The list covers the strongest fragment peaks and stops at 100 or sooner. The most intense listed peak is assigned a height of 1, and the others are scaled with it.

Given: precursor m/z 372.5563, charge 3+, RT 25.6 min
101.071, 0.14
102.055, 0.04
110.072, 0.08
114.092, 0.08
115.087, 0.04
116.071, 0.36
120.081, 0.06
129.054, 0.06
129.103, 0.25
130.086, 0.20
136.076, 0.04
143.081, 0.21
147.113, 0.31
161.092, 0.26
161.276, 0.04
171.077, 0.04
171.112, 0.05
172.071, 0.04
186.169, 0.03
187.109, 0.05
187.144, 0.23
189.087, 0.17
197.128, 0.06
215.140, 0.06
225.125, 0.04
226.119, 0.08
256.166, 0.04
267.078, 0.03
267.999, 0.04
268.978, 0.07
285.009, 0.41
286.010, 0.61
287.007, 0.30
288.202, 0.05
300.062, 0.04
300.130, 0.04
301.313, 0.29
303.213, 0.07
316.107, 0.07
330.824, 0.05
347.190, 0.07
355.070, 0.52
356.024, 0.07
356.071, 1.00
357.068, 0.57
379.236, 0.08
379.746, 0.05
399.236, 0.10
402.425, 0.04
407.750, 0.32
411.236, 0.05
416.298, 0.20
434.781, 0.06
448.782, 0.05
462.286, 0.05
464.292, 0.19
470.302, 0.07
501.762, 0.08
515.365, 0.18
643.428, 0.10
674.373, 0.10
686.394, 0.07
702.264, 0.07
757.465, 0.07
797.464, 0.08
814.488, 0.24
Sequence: STIGNQVIRK
Conf.: very strong
Elemental formula: C47H86N16O15; Calculated mass: 1114.6459 Da; Mass error: +1.1 ppm; Intensity explained: 32%; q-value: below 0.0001; Taxon: Mus musculus; Measured neutral mass: 1114.647 Da
What each peak is: imm. Q at 101.071, y1-H2O+ at 129.103, y1-NH3+ at 130.086, y1+ at 147.113, a2+ at 161.092, b2-H2O+ at 171.077, b2+ at 189.087, int. GNQ at 300.130, y2+ at 303.213, y6++ at 379.236, y7-NH3++ at 399.236, y7++ at 407.750, y3+ at 416.298, y8++ at 464.292, y4+ at 515.365, y5+ at 643.428, y6+ at 757.465, y7-NH3+ at 797.464, y7+ at 814.488

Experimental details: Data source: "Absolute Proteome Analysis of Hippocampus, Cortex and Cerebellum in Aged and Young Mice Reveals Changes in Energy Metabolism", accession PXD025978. The sample material stems from Mus musculus. Conditions of this sample: strain: C57BL/10J; extract: SDS lysate, MED FASP LysC and trypsin digest. The digesting enzyme was trypsin. Fragmentation by HCD; spectra measured on Q Exactive HF.